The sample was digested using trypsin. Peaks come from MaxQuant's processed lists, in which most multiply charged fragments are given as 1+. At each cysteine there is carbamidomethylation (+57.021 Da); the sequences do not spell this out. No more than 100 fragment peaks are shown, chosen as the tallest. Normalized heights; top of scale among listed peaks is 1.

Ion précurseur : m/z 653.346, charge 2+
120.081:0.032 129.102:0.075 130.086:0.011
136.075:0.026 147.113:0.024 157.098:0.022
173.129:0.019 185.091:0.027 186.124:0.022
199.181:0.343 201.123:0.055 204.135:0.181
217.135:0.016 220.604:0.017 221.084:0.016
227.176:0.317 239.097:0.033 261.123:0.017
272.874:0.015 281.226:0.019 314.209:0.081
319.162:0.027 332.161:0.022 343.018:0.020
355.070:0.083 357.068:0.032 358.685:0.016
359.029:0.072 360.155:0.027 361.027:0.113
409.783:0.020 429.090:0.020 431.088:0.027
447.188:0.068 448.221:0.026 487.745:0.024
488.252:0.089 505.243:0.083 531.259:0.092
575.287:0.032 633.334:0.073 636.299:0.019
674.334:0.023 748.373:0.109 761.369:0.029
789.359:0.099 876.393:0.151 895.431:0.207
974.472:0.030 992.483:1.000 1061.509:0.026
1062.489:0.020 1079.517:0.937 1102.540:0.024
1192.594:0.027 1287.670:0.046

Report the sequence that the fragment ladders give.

The precursor ion (m/z 653.346, charge 2+) has a neutral mass of 1304.677 Da.

y series, C-terminal end first, starting from the mass of water plus a proton (19.018):
y1 147.113: +128.095 = K
y2 204.135: +57.022 = G
y3 319.162: +115.027 = D
y4 505.243: +186.081 = W
y5 633.334: +128.091 = K
y6 748.373: +115.039 = D
y7 895.431: +147.058 = F
y8 992.483: +97.052 = P
y9 1079.517: +87.034 = S
y10 1192.594: +113.077 = L/I
Gap from the last y ion to MH+: 113.09 = L/I

b ladder, starting at 1.007 for a proton, read from the N-terminus:
b2 227.176: +226.169 = possibly L/I + L/I
b3 314.209: +87.033 = S

We match the spectrum to LLSPFDKWDGK, calculated mass 1304.676 Da. Telling L from I takes more than these masses.

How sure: 99%
Interpreted peaks: y8 992.483; y9 1079.517; a2 199.181; b2 227.176; y7 895.431; y2 204.135; y6 748.373; internal PFDKWD 789.359; y9-H2O 2+ 531.259; internal PFDK 488.252; y4 505.243; b3 314.209; y1-H2O 129.102; y5 633.334; internal SPFD 447.188; internal LS 201.123; imm(F) 120.081; y8-H2O 974.472; internal PFD 360.155; internal SP 185.091; y10 1192.594; y3 319.162; y9-H2O 1061.509; y7 2+ 448.221; y8-H2O 2+ 487.745; y1 147.113; internal PFDKW 674.334; internal SPF 332.161; internal SP-CO 157.098; y2-H2O 186.124; y9-NH3 1062.489; internal LS-CO 173.129; y1-NH3 130.086